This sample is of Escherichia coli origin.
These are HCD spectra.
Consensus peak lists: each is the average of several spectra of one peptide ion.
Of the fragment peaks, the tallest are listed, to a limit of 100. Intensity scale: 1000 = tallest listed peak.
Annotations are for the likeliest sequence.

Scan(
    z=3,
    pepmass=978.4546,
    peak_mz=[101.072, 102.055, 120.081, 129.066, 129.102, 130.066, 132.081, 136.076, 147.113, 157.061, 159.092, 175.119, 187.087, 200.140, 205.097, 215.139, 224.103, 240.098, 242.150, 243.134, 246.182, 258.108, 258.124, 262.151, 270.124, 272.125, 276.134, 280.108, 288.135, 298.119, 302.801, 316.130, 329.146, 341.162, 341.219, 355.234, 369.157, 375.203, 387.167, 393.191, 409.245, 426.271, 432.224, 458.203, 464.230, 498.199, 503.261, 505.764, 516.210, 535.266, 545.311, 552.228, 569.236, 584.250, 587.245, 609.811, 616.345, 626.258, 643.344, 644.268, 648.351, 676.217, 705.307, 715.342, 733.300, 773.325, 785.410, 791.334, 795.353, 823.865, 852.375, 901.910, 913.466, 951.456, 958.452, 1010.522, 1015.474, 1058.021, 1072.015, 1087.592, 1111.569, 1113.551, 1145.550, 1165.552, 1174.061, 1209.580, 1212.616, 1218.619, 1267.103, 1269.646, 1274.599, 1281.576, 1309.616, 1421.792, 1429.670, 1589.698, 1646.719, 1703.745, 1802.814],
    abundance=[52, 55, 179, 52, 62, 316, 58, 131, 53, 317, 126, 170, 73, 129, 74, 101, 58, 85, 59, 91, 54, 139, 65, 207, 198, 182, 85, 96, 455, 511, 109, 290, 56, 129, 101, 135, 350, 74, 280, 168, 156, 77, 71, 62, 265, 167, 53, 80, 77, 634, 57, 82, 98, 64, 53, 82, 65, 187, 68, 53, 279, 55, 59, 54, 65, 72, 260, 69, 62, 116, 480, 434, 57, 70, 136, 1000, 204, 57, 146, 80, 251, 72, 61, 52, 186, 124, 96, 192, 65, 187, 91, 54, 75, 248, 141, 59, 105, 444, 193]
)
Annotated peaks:
1010.52,y9
535.27,y5
298.12,b2-H2O
852.38,y16^2+
288.14,a2
1703.75,y16
901.91,y17^2+
369.16,b3-H2O
316.13,b2
387.17,b3
648.35,y6
464.23,y4
785.41,y7
1111.57,y10
262.15,y2
1015.47,y19^2+
1802.81,y17
626.26,b6-H2O
1269.65,y12
1174.06,y22^2+
272.13,int(AEA)
120.08,Imm-F
175.12,y1
393.19,y3
498.20,b4-H2O
1072.02,y20^2+
1429.67,y13
258.11,int(EAG)
958.45,y18^2+
159.09,Imm-W
1209.58,y23^2+
823.87,y15^2+
1646.72,y15
341.22,int(LNI)
569.24,b5-H2O
1212.62,y11
240.10,int(EAG-H2O)
276.13,int(AGF)
505.76,y9^2+
516.21,b4
1309.62,y25^2+
205.10,int(GF)
375.20,int(FLN)
773.33,b7-H2O
432.22,int(GFLN)
791.33,b7
258.12,int(WA)
795.35,y14^2+
458.20,int(WAEA)
1145.55,y21^2+
1589.70,y14
224.10,y4-NH3^2+
913.47,y8
329.15,int(AEAG)
102.06,a1
715.34,y13^2+
644.27,b6
587.25,b5
1165.55,y22-NH3^2+
101.07,Imm-Q
129.07,int(AG)
Potential peptides:
  EWAEAGFLNIVGGC(+57.02)C(+57.02)GTTPQHIAAMSR: 99%
Theoretical neutral mass: 2932.3419 Da
Explained intensity: 74%
Bond coverage: 25 of 26
Order not shown by the fragments: E1-W2